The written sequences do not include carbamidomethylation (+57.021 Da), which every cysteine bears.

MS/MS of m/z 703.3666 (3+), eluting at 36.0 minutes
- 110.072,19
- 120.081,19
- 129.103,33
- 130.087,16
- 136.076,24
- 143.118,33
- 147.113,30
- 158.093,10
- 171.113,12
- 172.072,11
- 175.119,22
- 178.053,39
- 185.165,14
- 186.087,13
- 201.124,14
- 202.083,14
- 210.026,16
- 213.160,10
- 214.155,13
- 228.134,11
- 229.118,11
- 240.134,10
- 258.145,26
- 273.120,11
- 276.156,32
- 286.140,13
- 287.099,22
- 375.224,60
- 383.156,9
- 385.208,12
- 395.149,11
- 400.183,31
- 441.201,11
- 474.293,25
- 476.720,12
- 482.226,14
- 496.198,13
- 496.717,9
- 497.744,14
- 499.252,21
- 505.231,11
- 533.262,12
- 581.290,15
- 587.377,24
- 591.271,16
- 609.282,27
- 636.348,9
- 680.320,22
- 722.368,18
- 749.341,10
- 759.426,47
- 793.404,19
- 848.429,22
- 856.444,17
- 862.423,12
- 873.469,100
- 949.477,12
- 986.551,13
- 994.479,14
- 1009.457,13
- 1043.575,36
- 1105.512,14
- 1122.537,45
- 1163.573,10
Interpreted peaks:
y1	147.11
y2	276.16
y3	375.22
y4	474.29
y5	587.38
y7	759.43
y8	873.47
y9	986.55
y10	1043.58
y18^2+	949.48
b5	609.28
b6	722.37
b7	793.40
b9	994.48
b9^2+	497.74
b10^2+	533.26
b11	1122.54
y1-18	129.10
y1-17	130.09
y2-18	258.15
y8-17	856.44
b5-18	591.27
b8-18	862.42
b11-17	1105.51
a5	581.29
GI-28 internal	143.12
NA-28 internal	158.09
GI internal	171.11
NG internal	172.07
LV-28 internal	185.17
NA internal	186.09
DL-28 internal	201.12
SN internal	202.08
LV internal	213.16
IN internal	228.13
DL internal	229.12
ASN internal	273.12
GDL internal	286.14
NGD internal	287.10
GDLV internal	385.21
PCH internal	395.15
INGD internal	400.18
PCHT internal	496.20
PCHTIA internal	680.32
immonium H	110.07
Ranked matches:
#1 IPCHTIASNAGINGDLVVEK: secure
PTMs: only the fixed ones
Theoretical neutral mass: 2107.0732 Da
Mass error: +2.3 ppm
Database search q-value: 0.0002
Precursor neutral mass: 2107.078 Da

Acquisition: The analysed material came from Macrostomum lignano. Sample conditions: strain: DV1; material: tail tissue; extract: deglycosylated. Digest: trypsin. Recorded with HCD fragmentation (instrument: Q Exactive).